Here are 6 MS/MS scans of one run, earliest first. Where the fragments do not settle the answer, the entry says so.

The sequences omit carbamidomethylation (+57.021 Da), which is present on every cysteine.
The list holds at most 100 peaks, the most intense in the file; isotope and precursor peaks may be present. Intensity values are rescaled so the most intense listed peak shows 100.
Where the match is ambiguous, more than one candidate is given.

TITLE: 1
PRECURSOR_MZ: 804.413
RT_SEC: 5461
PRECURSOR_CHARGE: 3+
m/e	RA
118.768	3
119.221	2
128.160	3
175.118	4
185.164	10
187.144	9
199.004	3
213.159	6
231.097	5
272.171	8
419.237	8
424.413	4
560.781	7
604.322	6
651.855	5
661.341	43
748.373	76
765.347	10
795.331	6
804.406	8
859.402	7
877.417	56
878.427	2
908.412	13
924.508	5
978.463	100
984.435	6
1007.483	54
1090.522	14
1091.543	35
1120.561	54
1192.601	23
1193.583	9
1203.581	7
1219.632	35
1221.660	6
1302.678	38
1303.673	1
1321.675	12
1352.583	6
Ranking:
- VLDN[Deamidated]GQHLELVTITESGGQFPR: 90%
Chemical formula: C105H167N29O36; Bond coverage: 14 of 21
Labelled peaks: 175.118 -> y1, 272.171 -> y2, 419.237 -> y3, 604.322 -> y5, 661.341 -> y6, 748.373 -> y7, 877.417 -> y8, 978.463 -> y9, 1091.543 -> y10, 1192.601 -> y11, 213.159 -> b2, 765.347 -> b7, 1007.483 -> b9, 1120.561 -> b10, 560.781 -> b10++, 1219.632 -> b11, 859.402 -> y8-H2O, 1302.678 -> b12-H2O, 185.164 -> a2, 804.406 -> parent+++, 231.097 -> int(TE), 878.427 -> y8 iso1, 1303.673 -> b12-H2O iso1

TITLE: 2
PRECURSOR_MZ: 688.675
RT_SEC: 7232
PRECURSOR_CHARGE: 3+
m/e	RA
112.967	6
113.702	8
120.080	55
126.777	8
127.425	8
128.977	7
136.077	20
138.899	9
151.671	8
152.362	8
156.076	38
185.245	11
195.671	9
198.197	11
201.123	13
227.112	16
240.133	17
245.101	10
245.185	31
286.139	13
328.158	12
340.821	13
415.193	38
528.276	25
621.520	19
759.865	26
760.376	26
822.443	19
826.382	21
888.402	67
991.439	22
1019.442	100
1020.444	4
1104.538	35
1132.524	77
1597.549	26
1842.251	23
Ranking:
- EGVFLPPSQFEGTFLSTAH: 90%
Chemical formula: C96H138N22O29; Bond coverage: 7 of 18
Labelled peaks: 156.076 -> y1, 227.112 -> y2, 328.158 -> y3, 415.193 -> y4, 528.276 -> y5, 759.865 -> y14++, 286.139 -> b3, 120.080 -> Imm-F

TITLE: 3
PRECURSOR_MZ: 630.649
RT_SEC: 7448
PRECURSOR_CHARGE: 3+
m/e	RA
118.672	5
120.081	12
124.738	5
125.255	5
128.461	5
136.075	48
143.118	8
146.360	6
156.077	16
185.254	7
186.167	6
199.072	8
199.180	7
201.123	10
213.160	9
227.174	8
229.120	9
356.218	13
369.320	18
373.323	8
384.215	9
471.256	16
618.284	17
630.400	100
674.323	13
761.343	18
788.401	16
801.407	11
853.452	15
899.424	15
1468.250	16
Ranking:
- VLNDDFGLVEGLM[Oxidation]TTIH: 90%
Chemical formula: C83H132N20O28S; Bond coverage: 6 of 16
Labelled peaks: 156.077 -> y1, 471.256 -> y4, 618.284 -> y5, 788.401 -> y7, 213.160 -> b2, 761.343 -> b7, 899.424 -> y8-H2O, 120.081 -> Imm-F

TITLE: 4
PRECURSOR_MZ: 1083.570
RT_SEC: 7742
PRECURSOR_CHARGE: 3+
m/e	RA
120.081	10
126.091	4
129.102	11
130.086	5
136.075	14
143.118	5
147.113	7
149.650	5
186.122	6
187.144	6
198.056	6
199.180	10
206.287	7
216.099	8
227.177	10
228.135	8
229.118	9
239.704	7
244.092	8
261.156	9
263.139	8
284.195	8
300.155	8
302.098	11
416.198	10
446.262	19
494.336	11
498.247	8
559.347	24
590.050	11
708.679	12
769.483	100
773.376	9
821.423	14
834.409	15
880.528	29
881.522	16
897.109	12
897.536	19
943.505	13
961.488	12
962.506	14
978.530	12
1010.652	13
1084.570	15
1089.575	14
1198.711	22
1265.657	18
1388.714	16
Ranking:
- LLNTFFELVQIDSETGNESTIQPILK[Acetyl]EK: 35%
- something else: 65%
Labelled peaks: 147.113 -> y1, 446.262 -> y3, 559.347 -> y4, 769.483 -> y6, 897.536 -> y7, 1198.711 -> y10, 227.177 -> b2, 978.530 -> b8, 129.102 -> y1-H2O, 130.086 -> y1-NH3, 880.528 -> y7-NH3, 199.180 -> a2, 216.099 -> int(NT), 228.135 -> int(LN), 229.118 -> int(ID), 244.092 -> int(NE), 284.195 -> int(LK[Acetyl]), 300.155 -> int(K[Acetyl]E), 494.336 -> int(PILK[Acetyl]), 120.081 -> Imm-F, 126.091 -> Imm-K(ac)-NH3, 143.118 -> Imm-K(ac)

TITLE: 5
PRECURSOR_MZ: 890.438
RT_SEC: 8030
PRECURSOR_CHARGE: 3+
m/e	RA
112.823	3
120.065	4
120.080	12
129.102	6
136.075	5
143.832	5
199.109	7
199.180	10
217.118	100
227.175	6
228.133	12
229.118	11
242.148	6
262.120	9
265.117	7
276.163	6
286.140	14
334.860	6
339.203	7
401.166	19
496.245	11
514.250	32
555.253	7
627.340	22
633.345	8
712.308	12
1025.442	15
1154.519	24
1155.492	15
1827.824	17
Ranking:
- GDLDLIILNFANPDMVGHSGMLEPT: 90%
Chemical formula: C117H185N29O38S2; Bond coverage: 6 of 24
Labelled peaks: 120.065 -> y1, 217.118 -> y2, 286.140 -> b3, 401.166 -> b4, 514.250 -> b5, 627.340 -> b6, 199.109 -> y2-H2O, 496.245 -> b5-H2O, 199.180 -> int(LI-CO), 227.175 -> int(LI), 228.133 -> int(LN), 229.118 -> int(DL), 262.120 -> int(NF), 120.080 -> Imm-F

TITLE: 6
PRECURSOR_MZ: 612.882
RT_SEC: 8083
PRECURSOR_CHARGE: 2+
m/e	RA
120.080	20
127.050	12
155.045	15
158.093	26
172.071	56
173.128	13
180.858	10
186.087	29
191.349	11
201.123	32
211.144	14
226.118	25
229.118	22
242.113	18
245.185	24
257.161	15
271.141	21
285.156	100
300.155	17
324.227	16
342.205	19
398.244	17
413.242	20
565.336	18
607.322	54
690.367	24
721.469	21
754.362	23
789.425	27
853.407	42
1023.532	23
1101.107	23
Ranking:
- NAVLPILTASLL: 80%
- something else: 20%
Labelled peaks: 245.185 -> y2, 186.087 -> b2, 285.156 -> b3, 398.244 -> b4, 721.469 -> b7, 158.093 -> a2, 257.161 -> a3, 324.227 -> int(LPI)

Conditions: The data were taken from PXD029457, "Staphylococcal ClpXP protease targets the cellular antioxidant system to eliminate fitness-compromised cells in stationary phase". The biological source of the sample is Staphylococcus aureus. Protease: trypsin. The experiment used Orbitrap Fusion Lumos as its mass spectrometer.